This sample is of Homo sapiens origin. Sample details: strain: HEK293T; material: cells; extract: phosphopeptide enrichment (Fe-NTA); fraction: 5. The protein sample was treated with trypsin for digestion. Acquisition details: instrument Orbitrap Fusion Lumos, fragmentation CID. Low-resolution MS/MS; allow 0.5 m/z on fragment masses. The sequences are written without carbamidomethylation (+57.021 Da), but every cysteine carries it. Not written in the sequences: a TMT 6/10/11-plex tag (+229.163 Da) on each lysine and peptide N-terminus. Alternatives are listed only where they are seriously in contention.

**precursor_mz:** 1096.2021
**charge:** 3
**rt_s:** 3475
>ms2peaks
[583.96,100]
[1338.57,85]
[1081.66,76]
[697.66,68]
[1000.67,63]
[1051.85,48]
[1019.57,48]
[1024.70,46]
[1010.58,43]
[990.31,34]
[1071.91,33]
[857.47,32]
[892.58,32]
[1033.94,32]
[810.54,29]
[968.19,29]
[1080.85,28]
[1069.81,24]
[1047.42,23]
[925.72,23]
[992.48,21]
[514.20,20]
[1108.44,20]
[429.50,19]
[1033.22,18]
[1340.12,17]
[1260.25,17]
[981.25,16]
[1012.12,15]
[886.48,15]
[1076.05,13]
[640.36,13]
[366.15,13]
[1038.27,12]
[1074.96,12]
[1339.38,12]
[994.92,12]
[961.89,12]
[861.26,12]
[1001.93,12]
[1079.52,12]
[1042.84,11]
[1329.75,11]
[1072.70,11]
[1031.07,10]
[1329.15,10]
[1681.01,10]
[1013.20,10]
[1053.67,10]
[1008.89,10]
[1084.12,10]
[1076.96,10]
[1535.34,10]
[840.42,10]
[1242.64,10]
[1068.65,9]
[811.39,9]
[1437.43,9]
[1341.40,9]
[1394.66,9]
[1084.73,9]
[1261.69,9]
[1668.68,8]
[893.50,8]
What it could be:
  QAAKPPDLNPETEESIPSRSS[Phospho]PEGPD (0.80)
  QAAKPPDLNPETEESIPSRS[Phospho]SPEGPD (0.15)
The doubt is over which residue is modified.
Fragment matches, assuming the first:
mz,ion
429.50,b4^2 or b2
514.20,y5
583.96,b7^2
640.36,b8^2
697.66,b9^2
810.54,b11^2
857.47,b4
861.26,b12^2
892.58,b21-H3PO4^3
925.72,b13^2
981.25,b14-H2O^2
990.31,b14^2
1000.67,b23^3
1010.58,y10-H3PO4
1012.12,y19-H3PO4^2
1019.57,b24^3 or b25-H3PO4^3
1024.70,b15-H2O^2
1033.94,b15^2
1051.85,b6 or b25^3
1069.81,y20-H3PO4^2
1108.44,y10
1260.25,b19^2
1261.69,b8-H2O
1338.57,b21-H3PO4^2
1437.43,y13